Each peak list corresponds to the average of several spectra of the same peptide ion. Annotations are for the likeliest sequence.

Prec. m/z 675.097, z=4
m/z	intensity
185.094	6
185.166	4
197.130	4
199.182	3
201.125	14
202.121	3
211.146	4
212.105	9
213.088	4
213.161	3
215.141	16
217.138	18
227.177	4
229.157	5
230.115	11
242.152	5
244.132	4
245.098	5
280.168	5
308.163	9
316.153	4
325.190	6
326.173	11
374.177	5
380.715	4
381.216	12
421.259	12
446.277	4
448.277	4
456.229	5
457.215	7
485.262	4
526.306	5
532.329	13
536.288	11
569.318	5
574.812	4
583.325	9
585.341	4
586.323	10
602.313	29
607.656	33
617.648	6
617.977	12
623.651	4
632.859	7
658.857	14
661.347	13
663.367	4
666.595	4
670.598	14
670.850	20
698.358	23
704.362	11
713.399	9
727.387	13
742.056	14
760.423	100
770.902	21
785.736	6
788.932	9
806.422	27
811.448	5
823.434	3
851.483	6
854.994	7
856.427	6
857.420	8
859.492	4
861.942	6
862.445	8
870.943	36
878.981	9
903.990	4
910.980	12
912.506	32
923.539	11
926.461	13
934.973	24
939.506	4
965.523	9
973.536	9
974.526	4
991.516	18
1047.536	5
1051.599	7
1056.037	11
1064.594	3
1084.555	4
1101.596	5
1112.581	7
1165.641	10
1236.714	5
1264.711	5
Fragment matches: 421.259 = y3, 536.288 = y4, 602.313 = y10++, 658.857 = y11++, 727.387 = y12++, 485.262 = y12+++, 770.902 = y13++, 806.422 = y14++, 870.943 = y15++, 934.973 = y16++, 623.651 = y16+++, 991.516 = y17++, 661.347 = y17+++, 1056.037 = y18++, 704.362 = y18+++, 1112.581 = y19++, 742.056 = y19+++, 785.736 = y20+++, 823.434 = y21+++, 230.115 = b2, 861.942 = y15-H2O++, 926.461 = y16-NH3++, 212.105 = b2-H2O, 213.088 = b2-NH3, 325.190 = b3-H2O, 326.173 = b3-NH3, 456.229 = b4-H2O, 457.215 = b4-NH3, 569.318 = b5-H2O, 698.358 = b6-H2O, 811.448 = b7-H2O, 939.506 = b8-H2O, 202.121 = a2, 670.598 = parent-H2O++++, 670.850 = parent-NH3++++, 197.130 = int TL-H2O, 211.146 = int LP, 215.141 = int TL, 242.152 = int LQ, 374.177 = int MLE, 862.445 = y15-H2O++ iso1
Top hit: QTLMLELQEASHLPERLGDDFVR (confidence 99%)
Elemental formula: C117H189N33O38S
Calculated mass: 2696.3592 Da
Intensity explained: 48%
Bonds covered: 14 of 22
Order not shown by the fragments: Q1-T2, P14-D19, F21-R23

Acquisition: Sample from Escherichia coli. Precursor fragmentation: HCD.